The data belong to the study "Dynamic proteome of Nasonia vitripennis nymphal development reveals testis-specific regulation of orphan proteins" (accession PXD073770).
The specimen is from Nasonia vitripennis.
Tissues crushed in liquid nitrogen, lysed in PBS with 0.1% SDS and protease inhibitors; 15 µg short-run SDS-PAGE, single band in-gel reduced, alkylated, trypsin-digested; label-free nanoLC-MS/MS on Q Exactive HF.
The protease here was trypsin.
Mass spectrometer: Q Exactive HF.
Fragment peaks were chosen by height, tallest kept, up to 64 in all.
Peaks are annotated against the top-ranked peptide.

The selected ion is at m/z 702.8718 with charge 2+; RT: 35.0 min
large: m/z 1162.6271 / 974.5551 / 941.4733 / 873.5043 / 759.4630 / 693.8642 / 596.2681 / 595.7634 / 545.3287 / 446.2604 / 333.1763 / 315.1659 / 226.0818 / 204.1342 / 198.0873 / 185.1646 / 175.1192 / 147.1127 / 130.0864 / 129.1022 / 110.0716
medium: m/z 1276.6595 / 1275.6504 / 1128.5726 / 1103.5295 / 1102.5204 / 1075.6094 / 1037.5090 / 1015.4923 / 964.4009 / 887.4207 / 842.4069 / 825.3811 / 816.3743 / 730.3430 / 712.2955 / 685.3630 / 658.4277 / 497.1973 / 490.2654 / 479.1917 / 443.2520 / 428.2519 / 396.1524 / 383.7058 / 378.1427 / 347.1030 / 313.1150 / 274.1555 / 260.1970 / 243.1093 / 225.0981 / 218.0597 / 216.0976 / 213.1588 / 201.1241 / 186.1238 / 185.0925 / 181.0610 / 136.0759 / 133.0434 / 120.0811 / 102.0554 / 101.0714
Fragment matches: 147.1127 (y1 +K); 204.1342 (y2 +G); 333.1763 (y3 +E); 446.2604 (y4 +I); 545.3287 (y5 +V); 759.4630 (y7 +TL); 873.5043 (y8 +N); 974.5551 (y9 +T); 1075.6094 (y10 +T); 1162.6271 (y11 +S); 1276.6595 (y12 +N); 243.1093 (b2 +QN); 129.1022 (y1-18); 130.0864 (y1-17); 186.1238 (y2-18); 315.1659 (y3-18); 428.2519 (y4-18); 225.0981 (b2-18); 226.0818 (b2-17); 313.1150 (b3-17); 842.4069 (b8-18); 941.4733 (b9-18); 101.0714 (a1); 693.8642 (prec-18(2+)); 185.1646 (internal-LV-28); 198.0873 (internal-TN-18); 213.1588 (internal-LV); 216.0976 (internal-TN); 102.0554 (E immonium)
Rank 1: QNSTTNTLVIEGK, 0.99
Chemical formula: C58H101N17O23; Calculated monoisotopic mass: 1403.7256 Da; Explained intensity: 63%; Cleavages seen: 11 of 12; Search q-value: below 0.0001; Precursor neutral mass: 1403.729 Da